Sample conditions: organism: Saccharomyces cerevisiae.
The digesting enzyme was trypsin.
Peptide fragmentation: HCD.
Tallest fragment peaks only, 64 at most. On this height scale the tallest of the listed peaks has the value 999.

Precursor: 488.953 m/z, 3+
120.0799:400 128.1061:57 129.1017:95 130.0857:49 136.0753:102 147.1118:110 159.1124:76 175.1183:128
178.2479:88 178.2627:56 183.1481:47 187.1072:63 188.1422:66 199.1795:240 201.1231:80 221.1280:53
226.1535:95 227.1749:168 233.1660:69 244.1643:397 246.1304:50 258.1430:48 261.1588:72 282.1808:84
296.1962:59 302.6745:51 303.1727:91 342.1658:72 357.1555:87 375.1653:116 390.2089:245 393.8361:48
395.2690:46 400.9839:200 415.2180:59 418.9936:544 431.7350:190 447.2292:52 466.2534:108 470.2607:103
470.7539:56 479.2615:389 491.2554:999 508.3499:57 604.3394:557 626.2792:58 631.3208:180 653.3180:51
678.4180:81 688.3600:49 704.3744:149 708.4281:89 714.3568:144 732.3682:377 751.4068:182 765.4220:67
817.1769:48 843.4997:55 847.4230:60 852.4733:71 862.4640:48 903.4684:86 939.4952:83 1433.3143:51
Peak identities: y1 = 175.1183 | y2 = 303.1727 | y3 = 390.2089 | y4 = 491.2554 | y4++ = 246.1304 | y5 = 604.3394 | y5++ = 302.6745 | y6 = 751.4068 | y8 = 939.4952 | b2 = 227.1749 | b5-H2O = 508.3499 | b8-H2O = 843.4997 | a2 = 199.1795 | F immonium = 120.0799
Assignment: ILLSVSTFITSQR, confident
Theoretical neutral mass: 1463.8348 Da; Bonds covered: 8 of 12; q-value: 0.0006; Neutral mass: 1463.837 Da; Stretches of unproven order: L3-V5, S6-T7